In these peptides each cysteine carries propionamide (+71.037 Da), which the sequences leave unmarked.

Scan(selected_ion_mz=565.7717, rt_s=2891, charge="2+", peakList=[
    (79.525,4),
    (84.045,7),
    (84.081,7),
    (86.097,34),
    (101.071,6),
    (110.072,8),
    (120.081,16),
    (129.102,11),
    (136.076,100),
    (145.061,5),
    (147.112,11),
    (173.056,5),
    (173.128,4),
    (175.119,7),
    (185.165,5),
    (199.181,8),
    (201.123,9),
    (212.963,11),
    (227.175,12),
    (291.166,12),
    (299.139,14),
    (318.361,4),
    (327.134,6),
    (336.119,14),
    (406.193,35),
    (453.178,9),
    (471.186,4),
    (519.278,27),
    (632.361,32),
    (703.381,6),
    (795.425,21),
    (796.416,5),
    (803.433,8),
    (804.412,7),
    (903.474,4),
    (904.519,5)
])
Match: GDYYIIN(deam)GSK
ID confidence: 99%
PTMs: deamidation on N7 | Formula: C51H75N11O18 | Calculated monoisotopic mass: 1129.5292 Da | Precursor mass error: -0.3 ppm | Bonds covered: 7 of 9 | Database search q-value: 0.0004 | Precursor neutral mass: 1129.529 Da | Order not shown by the fragments: G1-D2, G8-S9
Fragment assignments:
  84.081 immonium K-NH3
  86.097 immonium L/I
  129.102 y1-H2O
  136.076 immonium Y
  145.061 a2
  147.112 y1
  173.056 b2
  199.181 internal-II-CO
  227.175 internal-II
  291.166 y3
  299.139 internal-YY-CO
  327.134 internal-YY
  336.119 b3
  406.193 y4
  519.278 y5
  632.361 y6
  795.425 y7

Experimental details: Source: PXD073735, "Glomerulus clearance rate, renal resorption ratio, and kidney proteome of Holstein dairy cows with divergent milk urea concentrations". The sample material stems from Bos taurus. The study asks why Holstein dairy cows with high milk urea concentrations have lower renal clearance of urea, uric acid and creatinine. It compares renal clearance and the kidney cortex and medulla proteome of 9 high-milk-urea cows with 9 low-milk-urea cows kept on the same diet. Conditions of this sample: strain: German Holstein; material: kidney cortex and medulla; medium: total mixed ration, 15% crude protein. enzyme=trypsin. Spectra from Q Exactive HF.